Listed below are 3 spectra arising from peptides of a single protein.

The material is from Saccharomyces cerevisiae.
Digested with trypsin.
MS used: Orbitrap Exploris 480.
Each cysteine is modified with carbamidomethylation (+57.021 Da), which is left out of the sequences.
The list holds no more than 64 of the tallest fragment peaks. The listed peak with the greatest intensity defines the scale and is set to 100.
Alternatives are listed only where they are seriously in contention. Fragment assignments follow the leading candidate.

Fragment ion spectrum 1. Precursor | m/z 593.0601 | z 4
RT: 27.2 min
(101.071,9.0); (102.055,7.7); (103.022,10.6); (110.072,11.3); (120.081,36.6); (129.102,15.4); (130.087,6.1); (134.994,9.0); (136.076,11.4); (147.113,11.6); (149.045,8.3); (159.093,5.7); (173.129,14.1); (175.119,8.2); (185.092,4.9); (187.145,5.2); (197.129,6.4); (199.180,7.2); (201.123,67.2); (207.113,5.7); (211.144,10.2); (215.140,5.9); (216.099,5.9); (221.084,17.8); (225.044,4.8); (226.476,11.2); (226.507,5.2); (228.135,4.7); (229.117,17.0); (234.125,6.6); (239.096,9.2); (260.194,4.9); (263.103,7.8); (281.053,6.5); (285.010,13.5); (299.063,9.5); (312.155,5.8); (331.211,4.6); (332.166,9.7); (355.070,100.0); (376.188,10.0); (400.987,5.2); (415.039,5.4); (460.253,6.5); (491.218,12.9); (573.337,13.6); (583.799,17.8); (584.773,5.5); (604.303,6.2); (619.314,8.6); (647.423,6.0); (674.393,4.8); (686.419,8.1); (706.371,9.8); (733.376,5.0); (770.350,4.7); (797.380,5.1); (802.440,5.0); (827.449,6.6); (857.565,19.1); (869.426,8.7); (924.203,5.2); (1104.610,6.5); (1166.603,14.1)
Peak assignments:
147.113  y1
260.194  y2
706.371  y6
869.426  y7
1166.603  y10
583.799  y10^2
619.314  y11^2
229.117  b2
376.188  b3
491.218  b4
604.303  b5
129.102  y1-H2O
130.087  y1-NH3
201.123  a2
101.071  Q immonium
110.072  H immonium
120.081  F immonium
136.076  Y immonium
Assignment: DIFDILSQSLAPSIYGHDHIK (prob. 0.99)

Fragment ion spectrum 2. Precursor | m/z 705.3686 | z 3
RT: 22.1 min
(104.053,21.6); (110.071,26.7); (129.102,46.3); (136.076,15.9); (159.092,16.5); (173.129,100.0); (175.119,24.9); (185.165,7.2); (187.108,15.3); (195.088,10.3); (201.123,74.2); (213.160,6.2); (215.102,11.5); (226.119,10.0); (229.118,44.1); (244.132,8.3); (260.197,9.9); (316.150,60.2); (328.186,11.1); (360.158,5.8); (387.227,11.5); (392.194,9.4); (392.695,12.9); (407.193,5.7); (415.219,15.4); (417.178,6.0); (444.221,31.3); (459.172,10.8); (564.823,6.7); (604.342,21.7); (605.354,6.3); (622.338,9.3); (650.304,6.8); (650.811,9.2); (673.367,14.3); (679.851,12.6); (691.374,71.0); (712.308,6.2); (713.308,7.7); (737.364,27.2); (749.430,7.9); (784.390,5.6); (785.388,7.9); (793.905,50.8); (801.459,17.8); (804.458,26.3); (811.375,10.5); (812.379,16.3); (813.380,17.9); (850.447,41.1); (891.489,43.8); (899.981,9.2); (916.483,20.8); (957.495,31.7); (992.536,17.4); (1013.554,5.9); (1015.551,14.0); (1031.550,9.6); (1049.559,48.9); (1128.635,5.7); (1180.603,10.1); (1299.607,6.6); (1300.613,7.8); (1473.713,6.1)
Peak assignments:
175.119  y1
444.221  y4
673.367  y6
801.459  y7
916.483  y8
1015.551  y9
1128.635  y10
564.823  y10^2
622.338  y11^2
679.851  y12^2
1473.713  y13
737.364  y13^2
793.905  y14^2
850.447  y15^2
899.981  y16^2
957.495  y17^2
201.123  b2
316.150  b3
415.219  b4
785.388  y14-NH3^2
1180.603  b11-H2O
173.129  a2
387.227  a4
185.165  internal-VI-CO
187.108  internal-DV-CO
213.160  internal-VI
215.102  internal-DV
229.118  internal-ID
328.186  internal-IDV
459.172  internal-LDDD
Assignment: SIDVILDDDLVDKTKPGDR (prob. 0.99)

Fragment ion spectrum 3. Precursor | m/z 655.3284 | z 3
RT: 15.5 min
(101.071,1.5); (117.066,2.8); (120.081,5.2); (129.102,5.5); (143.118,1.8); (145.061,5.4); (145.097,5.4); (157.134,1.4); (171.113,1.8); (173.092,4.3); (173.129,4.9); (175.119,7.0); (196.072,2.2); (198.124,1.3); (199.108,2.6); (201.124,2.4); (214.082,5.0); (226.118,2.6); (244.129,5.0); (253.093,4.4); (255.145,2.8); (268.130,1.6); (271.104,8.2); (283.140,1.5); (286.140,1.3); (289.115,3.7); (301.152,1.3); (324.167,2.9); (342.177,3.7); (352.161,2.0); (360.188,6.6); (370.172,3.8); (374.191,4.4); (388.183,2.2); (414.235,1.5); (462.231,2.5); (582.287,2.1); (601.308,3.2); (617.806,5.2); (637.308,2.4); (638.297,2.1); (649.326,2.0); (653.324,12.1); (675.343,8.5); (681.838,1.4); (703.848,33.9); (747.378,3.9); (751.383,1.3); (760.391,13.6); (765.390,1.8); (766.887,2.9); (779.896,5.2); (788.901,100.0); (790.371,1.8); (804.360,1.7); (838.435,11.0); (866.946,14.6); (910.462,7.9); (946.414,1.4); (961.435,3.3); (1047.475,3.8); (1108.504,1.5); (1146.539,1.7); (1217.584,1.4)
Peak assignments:
175.119  y1
462.231  y4
747.378  y6
374.191  y6^2
582.287  y10^2
617.806  y11^2
653.324  y12^2
703.848  y13^2
760.391  y14^2
788.901  y15^2
838.435  y16^2
866.946  y17^2
910.462  y18^2
145.061  b2
289.115  b4
388.183  b5
1047.475  y9-NH3
1146.539  y10-NH3
751.383  y14-H2O^2
779.896  y15-H2O^2
214.082  b3-H2O
271.104  b4-H2O
370.172  b5-H2O
117.066  a2
360.188  a5
649.326  prec-H2O^3
143.118  internal-GL-CO
145.097  internal-TA-CO
171.113  internal-GL
173.092  internal-TA
173.129  internal-VT-CO
201.124  internal-VT
226.118  internal-SGV-H2O
244.129  internal-SGV
301.152  internal-SGVG
Assignment: GSSGVGLTAAVTTDRETGER (prob. 0.99)

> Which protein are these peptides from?
DNA replication licensing factor MCM3 (MCM3, P24279).

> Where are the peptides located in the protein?
SIDVILDDDLVDKTKPGDR (273-291), DIFDILSQSLAPSIYGHDHIK (358-378), GSSGVGLTAAVTTDRETGER (436-455).

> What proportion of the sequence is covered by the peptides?
Together they cover 60 out of 971 residues (6%).